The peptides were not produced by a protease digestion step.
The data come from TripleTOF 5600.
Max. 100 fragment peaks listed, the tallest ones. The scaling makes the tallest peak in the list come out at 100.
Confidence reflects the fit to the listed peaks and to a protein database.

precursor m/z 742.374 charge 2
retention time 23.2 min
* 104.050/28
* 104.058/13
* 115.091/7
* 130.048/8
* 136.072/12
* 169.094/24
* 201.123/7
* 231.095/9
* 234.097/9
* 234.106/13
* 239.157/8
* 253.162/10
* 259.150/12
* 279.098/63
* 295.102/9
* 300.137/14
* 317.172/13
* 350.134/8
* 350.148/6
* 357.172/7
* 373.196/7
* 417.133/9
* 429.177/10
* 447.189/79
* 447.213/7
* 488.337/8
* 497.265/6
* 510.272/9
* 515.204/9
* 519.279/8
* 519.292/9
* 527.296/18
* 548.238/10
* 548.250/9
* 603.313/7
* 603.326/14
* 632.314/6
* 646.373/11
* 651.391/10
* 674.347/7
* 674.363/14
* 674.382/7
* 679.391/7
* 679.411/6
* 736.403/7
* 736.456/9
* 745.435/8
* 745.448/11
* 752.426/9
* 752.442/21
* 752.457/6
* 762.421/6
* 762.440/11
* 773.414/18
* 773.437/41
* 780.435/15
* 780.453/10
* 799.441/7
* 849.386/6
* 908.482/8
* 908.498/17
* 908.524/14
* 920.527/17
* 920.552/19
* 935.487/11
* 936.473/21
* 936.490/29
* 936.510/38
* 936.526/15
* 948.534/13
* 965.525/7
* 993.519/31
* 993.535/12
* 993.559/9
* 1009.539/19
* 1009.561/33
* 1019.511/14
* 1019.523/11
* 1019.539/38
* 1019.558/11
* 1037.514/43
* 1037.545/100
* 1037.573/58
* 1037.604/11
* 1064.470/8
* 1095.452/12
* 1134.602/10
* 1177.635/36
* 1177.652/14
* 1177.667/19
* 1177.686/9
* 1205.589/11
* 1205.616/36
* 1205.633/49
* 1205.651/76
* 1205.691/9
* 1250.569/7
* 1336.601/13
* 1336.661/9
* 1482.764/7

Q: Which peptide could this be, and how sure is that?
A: AADIRFVYTPAME - 0.99

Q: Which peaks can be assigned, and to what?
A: 104.050 is imm M, 115.091 is a2, 130.048 is y1-H2O, 279.098 is y2, 300.137 is internal-PAM, 350.134 is y3, 429.177 is y4-H2O, 447.189 is y4, 510.272 is b5-NH3, 519.279 is b9++, 527.296 is b5, 548.238 is y5, 548.250 is y9-H2O++, 603.313 is b11++, 646.373 is a6, 674.363 is b6, 745.435 is a7, 773.437 is b7, 908.498 is a8, 936.490 is b8, 1009.539 is a9, 1019.523 is b9-H2O, 1037.545 is b9, 1134.602 is b10, 1177.635 is a11, 1205.633 is b11, 1336.661 is b12

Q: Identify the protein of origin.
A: Metalloproteinase inhibitor 1 (TIMP1, P01033), residues 78 to 90.

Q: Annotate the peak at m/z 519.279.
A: m/z 519.279: b9++, the first 9 residues (AADIRFVYT), charge 2+.